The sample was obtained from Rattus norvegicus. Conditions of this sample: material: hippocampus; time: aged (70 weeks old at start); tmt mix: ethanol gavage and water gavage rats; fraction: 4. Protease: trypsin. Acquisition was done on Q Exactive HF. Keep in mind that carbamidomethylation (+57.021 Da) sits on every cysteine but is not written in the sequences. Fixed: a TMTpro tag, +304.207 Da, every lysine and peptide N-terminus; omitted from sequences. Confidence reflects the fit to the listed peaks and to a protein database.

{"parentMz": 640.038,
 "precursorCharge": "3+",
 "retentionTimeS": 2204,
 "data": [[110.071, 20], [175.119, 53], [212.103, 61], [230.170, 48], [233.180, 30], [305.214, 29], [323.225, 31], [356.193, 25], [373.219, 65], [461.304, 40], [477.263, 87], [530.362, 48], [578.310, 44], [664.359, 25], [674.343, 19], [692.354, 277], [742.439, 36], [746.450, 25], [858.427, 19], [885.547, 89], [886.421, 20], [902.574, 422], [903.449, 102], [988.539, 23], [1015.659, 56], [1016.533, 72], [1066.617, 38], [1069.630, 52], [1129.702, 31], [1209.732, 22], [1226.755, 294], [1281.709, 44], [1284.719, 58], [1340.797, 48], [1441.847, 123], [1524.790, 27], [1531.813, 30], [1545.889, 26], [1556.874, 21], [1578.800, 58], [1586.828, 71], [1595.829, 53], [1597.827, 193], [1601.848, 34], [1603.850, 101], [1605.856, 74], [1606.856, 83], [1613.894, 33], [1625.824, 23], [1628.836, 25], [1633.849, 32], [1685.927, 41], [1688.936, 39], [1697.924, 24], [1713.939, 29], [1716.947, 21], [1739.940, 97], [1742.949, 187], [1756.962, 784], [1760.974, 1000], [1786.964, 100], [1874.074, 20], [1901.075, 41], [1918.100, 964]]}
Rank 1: GDTNPNIPKPTR, probability 99%
Calculated mass: 1917.0929 Da; Explained intensity: 44%; Bonds covered: 9 of 11; Protein: Carnitine O-palmitoyltransferase 1, liver isoform (Cpt1a, P32198); Organism: Rattus norvegicus
Peak assignments:
  175.119 y1
  305.214 cleaved tag
  356.193 y3-NH3
  373.219 y3
  477.263 b2
  578.310 b3
  664.359 a4
  674.343 b4-H2O
  692.354 b4
  885.547 y5-NH3
  886.421 b6-NH3
  902.574 y5
  903.449 b6
  988.539 a7
  1015.659 y6
  1016.533 b7
  1129.702 y7
  1209.732 y8-NH3
  1226.755 y8
  1340.797 y9
  1441.847 y10
  1545.889 b9
  1556.874 y11
  1918.100 parent